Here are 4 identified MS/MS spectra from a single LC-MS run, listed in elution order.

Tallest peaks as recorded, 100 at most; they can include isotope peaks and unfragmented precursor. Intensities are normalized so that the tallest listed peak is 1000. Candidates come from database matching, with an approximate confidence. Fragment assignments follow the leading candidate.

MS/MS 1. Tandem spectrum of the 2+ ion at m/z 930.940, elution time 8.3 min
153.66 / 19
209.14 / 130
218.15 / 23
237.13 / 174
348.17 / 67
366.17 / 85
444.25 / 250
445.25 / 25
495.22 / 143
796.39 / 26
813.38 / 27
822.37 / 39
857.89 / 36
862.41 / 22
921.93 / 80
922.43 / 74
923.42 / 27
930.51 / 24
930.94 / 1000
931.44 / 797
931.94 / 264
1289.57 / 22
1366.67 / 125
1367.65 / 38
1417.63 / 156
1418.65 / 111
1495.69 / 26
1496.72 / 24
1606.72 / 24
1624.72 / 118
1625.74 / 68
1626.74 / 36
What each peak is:
mz,ion
209.14,a2+
218.15,y2+
237.13,b2+
348.17,b3-H2O+
366.17,b3+
444.25,y4+
445.25,y4+ M+1
495.22,b4+
796.39,y7+
813.38,b14-H2O++
822.37,b14++
857.89,b15++
862.41,y15++
921.93,precursor-H2O++
922.43,precursor-H2O++ M+1
930.94,precursor++
931.44,precursor++ M+1
931.94,precursor++ M+2
1289.57,b11+
1366.67,y12+
1417.63,b12+
1495.69,y13+
1606.72,y14-H2O+
1624.72,y14+
Proposed sequence: HVEEPSKEESHQPEAK (confident, 99%)
Molecular formula: C78H121N23O30

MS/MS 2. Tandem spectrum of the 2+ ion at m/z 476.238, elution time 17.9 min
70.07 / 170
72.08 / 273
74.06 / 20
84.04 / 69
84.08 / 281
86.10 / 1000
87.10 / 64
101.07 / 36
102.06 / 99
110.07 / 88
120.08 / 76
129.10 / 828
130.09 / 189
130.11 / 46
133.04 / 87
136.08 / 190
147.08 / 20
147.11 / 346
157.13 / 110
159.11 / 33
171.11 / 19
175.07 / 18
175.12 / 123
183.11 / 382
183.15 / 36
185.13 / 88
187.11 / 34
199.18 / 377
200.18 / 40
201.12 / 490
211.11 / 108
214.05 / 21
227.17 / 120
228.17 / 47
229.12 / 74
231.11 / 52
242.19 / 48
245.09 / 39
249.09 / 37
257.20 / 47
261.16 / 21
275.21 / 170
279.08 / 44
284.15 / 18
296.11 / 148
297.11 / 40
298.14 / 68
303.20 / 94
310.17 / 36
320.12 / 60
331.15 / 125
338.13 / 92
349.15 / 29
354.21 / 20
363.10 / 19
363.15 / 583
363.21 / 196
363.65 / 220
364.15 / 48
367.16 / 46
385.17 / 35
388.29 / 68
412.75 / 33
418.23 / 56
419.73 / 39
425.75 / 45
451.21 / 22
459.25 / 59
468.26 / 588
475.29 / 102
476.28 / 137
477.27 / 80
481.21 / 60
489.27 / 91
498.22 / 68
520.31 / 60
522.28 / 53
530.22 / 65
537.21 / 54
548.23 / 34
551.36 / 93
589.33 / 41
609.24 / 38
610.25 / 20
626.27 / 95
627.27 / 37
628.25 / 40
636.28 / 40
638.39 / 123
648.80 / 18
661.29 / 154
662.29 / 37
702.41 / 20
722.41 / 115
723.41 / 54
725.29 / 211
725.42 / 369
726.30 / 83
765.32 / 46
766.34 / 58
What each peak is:
mz,ion
70.07,P immonium
84.08,K-NH3 immonium
86.10,L/I immonium
87.10,L/I immonium M+1
129.10,y1-H2O+
130.09,y1-NH3+
130.11,y1-H2O+ M+1
133.04,C(cam) immonium
147.11,y1+
199.18,a2+
200.18,a2+ M+1
227.17,b2+
331.15,y6-CH4SO++
363.15,y6++
363.65,y6++ M+1
364.15,y6++ M+2
481.21,y4+
661.29,y6-CH4SO+
662.29,y6-CH4SO+ M+1
725.29,y6+
726.30,y6+ M+1
Proposed sequence: ILPM(+15.99)SSC(+57.02)K (fairly confident, 85%)
Molecular formula: C39H70N10O13S2

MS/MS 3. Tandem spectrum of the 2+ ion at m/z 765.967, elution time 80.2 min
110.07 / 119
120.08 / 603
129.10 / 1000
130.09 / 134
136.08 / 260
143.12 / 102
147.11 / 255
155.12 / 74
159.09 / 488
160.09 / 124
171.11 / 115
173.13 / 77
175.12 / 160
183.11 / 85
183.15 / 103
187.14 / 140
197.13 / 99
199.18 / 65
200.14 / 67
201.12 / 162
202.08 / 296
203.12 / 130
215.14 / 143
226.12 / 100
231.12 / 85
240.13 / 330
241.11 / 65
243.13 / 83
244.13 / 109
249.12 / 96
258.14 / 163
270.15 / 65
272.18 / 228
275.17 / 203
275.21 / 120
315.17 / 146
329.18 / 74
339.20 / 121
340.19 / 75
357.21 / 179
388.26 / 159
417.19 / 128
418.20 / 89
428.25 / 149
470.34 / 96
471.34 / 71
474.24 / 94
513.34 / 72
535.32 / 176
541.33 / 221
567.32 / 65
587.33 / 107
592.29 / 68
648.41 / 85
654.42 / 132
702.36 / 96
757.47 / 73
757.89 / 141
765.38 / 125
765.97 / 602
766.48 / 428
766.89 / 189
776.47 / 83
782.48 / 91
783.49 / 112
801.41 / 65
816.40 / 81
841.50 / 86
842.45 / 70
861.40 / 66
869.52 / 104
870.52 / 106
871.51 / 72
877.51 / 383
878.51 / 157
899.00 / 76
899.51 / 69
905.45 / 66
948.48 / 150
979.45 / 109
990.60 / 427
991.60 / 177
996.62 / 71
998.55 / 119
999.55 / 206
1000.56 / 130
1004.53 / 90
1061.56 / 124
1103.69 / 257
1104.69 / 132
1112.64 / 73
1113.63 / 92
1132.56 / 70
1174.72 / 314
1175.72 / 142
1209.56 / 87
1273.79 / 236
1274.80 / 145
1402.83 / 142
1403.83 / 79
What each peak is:
mz,ion
120.08,F immonium
129.10,y1-H2O+
130.09,y1-NH3+
147.11,y1+
200.14,y2-H2O+
201.12,y2-NH3+
240.13,b2-H2O+
241.11,b2-NH3+
258.14,b2+
275.17,y3+
339.20,b3-H2O+
340.19,b3-NH3+
357.21,b3+
388.26,y4+
428.25,b4+
513.34,a5+
535.32,y5+
541.33,b5+
648.41,y6+
654.42,b6+
765.97,precursor++
776.47,y7+
877.51,y8+
878.51,y8+ M+1
990.60,y9+
991.60,y9+ M+1
996.62,b9+
1103.69,y10+
1104.69,y10+ M+1
1174.72,y11+
1175.72,y11+ M+1
1273.79,y12+
1274.80,y12+ M+1
1402.83,y13+
1403.83,y13+ M+1
Proposed sequence: KEVALLTQIFLGAK (confident, 99%)
Molecular formula: C72H123N17O19
Further peaks fit a co-eluting peptide: MVWIESPTNPLLK, charge 2, m/z 764.42; its peaks: b2+ 231.12, b3+ 417.19, y4+ 470.34, y7+ 782.48, y9+ 998.55

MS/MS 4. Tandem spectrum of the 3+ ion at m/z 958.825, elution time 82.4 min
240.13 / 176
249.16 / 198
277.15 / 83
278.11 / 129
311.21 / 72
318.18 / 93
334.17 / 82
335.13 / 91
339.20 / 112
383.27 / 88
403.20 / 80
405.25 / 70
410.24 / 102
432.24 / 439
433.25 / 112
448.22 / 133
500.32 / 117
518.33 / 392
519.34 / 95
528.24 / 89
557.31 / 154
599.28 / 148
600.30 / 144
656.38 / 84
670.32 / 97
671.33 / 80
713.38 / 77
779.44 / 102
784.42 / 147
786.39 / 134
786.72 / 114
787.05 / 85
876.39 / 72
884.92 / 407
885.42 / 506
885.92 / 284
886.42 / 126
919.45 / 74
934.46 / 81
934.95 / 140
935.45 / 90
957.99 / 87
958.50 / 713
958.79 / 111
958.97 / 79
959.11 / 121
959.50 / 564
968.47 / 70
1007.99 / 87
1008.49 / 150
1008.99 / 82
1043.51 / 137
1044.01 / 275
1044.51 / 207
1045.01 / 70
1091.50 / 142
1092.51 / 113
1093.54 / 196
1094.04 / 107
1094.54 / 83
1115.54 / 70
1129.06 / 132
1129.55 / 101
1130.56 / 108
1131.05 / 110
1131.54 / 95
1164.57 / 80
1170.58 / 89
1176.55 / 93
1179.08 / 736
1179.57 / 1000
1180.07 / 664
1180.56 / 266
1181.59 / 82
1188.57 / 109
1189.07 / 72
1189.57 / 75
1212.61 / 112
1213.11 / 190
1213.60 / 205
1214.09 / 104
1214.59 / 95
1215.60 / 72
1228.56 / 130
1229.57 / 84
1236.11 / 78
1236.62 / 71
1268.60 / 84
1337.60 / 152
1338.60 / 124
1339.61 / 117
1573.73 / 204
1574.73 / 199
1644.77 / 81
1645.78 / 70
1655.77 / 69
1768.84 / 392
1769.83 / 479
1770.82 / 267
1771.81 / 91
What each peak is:
mz,ion
249.16,a2+
277.15,b2+
405.25,b3+
500.32,b4-H2O+
518.33,b4+
519.34,b4+ M+1
670.32,y10++
713.38,internal-PPLYEI
934.95,y15-H2O++
935.45,y15-H2O++ M+1
1130.56,y18++
1131.05,y18++ M+1
1170.58,y19-NH3++
1176.55,y9+
1179.08,y19++
1573.73,y12+
1574.73,y12+ M+1
1644.77,y13+
1645.78,y13+ M+1
Proposed sequence: YIKLPPLYEIAPHYFYNSELFEK (fairly confident, 90%)
Molecular formula: C142H200N28O36
Further peaks fit a co-eluting peptide: IGYNPAAVAFVPISGWHGDNMLEPSTK, charge 3, m/z 957.81; its peaks: b3+ 334.17, y4+ 432.24, b4+ 448.22, y8+ 919.45, y10+ 1091.50, y11+ 1228.56, y16+ 1768.84

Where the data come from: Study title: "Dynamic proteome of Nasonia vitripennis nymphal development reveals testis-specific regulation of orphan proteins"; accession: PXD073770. The sample was prepared from Nasonia vitripennis. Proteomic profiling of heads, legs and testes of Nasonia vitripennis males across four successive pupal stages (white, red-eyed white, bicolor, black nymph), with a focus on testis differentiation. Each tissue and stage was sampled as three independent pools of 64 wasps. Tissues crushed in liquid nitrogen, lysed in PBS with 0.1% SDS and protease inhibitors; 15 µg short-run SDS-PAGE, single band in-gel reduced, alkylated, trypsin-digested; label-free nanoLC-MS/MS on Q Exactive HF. Digestion: trypsin. The instrument used was Q Exactive HF.